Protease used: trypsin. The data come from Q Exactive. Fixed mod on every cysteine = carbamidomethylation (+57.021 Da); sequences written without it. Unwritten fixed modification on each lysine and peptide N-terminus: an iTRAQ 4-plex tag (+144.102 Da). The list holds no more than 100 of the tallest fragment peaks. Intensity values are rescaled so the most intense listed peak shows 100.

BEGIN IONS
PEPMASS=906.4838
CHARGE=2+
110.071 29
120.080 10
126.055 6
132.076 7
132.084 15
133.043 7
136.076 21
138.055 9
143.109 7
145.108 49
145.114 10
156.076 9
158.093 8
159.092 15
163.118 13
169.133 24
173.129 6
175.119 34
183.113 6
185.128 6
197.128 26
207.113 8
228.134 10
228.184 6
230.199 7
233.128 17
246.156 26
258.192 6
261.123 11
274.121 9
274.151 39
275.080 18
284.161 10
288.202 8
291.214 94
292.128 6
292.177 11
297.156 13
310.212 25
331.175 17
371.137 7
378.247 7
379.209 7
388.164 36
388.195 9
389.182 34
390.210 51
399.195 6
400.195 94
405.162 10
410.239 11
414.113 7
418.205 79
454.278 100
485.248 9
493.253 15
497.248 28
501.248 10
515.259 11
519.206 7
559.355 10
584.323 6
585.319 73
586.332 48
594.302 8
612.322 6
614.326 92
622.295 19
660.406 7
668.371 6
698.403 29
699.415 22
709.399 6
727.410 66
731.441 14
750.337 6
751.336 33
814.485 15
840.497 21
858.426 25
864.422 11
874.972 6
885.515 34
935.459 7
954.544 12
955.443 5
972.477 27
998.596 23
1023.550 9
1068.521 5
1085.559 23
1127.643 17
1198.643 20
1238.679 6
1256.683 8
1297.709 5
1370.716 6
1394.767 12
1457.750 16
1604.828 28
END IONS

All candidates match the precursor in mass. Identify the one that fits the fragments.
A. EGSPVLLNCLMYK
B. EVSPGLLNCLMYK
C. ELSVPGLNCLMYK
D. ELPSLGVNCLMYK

Answer A: EGSPVLLNCLMYK. Matching b and y ions: 18 for A, 13 for B, 11 for C and 9 for D.

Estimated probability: 99%
Ions assigned:
mz,ion
133.043,immonium C(cam)
136.076,immonium Y
145.108,whole tag
169.133,int PV-CO
197.128,int PV
228.134,int LN
246.156,a1
274.121,int CL
274.151,b1
275.080,int NC
284.161,int SPV
291.214,y1
310.212,int PVL
331.175,b2
388.164,int LNC
390.210,a3
400.195,b3-H2O
405.162,int CLM
418.205,b3
454.278,y2
497.248,b4-H2O
501.248,int LLNC
515.259,b4
519.206,int NCLM
585.319,y3
586.332,a5
614.326,b5
698.403,y4
699.415,a6
709.399,b6-H2O
727.410,b6
840.497,b7
858.426,y5
954.544,b8
955.443,y6-NH3
972.477,y6
1085.559,y7
1198.643,y8
1297.709,y9
1394.767,y10